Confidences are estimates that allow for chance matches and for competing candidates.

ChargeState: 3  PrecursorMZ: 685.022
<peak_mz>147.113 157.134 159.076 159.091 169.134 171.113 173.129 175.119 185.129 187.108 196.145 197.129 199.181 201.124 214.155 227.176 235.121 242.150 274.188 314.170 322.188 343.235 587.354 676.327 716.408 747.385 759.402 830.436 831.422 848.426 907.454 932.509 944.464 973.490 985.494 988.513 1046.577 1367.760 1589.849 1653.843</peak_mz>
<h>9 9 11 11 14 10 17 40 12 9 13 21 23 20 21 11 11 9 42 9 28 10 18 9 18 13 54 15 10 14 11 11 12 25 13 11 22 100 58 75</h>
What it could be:
- QIGTPPLM(ox)TLHTGEWSIR - very likely, 90%
PTMs: oxidation on M8; Chemical formula: C91H145N25O27S; Matched intensity: 30%; Cleavages seen: 6 of 17; Source protein: Polyketide cyclase (SRIMR7_02440, A0ABY3YTB5); Stretches of unproven order: Q1-I2, G3-T4, P5-L10, G13-I17
Assignments:
mz,ion
159.09,Imm-W
175.12,y(1)
214.16,a(2)
242.15,b(2)
747.39,y(6)
848.43,y(7)
985.49,y(8)
1589.85,y(14)-CH4SO
1653.84,y(14)

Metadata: The sample was prepared from Streptomyces rimosus subsp. rimosus. Experimental condition: material: cells. The digest was prepared with trypsin. Tandem mass spectra were obtained on Q Exactive HF. Where isotope peaks gave a fragment's charge, it was converted to its singly charged m/z.